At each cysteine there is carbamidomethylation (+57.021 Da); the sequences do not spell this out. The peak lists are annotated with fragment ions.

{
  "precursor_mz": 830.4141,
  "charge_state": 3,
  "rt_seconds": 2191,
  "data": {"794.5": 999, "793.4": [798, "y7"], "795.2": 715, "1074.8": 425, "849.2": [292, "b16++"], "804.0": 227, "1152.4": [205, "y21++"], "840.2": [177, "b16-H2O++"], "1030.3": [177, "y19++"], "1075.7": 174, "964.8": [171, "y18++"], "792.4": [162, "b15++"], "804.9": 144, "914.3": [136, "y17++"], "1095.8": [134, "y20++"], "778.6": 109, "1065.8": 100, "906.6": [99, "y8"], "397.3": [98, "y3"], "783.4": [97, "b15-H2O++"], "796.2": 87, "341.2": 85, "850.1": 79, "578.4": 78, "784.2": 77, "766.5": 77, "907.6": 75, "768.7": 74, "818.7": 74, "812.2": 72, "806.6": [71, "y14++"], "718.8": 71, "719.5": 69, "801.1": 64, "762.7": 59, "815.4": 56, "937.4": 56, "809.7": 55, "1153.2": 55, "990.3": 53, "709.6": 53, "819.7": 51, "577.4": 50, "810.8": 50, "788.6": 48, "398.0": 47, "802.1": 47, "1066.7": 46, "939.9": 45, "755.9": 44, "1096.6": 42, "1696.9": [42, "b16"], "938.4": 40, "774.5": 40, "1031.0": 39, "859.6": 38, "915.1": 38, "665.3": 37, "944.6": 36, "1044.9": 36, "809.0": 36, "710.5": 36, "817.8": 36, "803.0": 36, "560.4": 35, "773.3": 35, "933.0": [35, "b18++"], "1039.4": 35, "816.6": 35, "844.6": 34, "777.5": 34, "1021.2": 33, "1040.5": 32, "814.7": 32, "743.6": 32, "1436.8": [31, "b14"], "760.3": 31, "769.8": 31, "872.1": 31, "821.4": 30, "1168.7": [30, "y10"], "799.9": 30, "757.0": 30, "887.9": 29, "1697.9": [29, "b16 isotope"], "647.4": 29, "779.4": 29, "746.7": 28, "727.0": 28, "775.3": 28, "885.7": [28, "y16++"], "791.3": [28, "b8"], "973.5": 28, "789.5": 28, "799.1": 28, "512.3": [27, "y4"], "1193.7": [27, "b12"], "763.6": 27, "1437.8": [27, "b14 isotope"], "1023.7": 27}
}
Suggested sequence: SVLMMTGASSDLKDFLPAIDSYK [0.99]
Mods: none
Elemental formula: C110H177N25O36S2
Monoisotopic mass: 2488.2229 Da
Explained intensity: 33%
Bonds covered: 16 of 22
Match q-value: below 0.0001
From protein: NADPH-dependent FMN reductase-like domain-containing protein (B2M23_18915, A0AAC9W4M5)
Location: 119-141
Organism: Eubacterium limosum
Measured neutral mass: 2488.220 Da

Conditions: The specimen is from Eubacterium limosum. Conditions of this sample: strain: ATCC 8486; material: cells; medium: defined medium with 50 mM proline betaine; treatment: growth substrate proline betaine. Cleavage enzyme: trypsin. Acquisition was done on Orbitrap Fusion. Expect fragment mass errors of up to 0.5 m/z.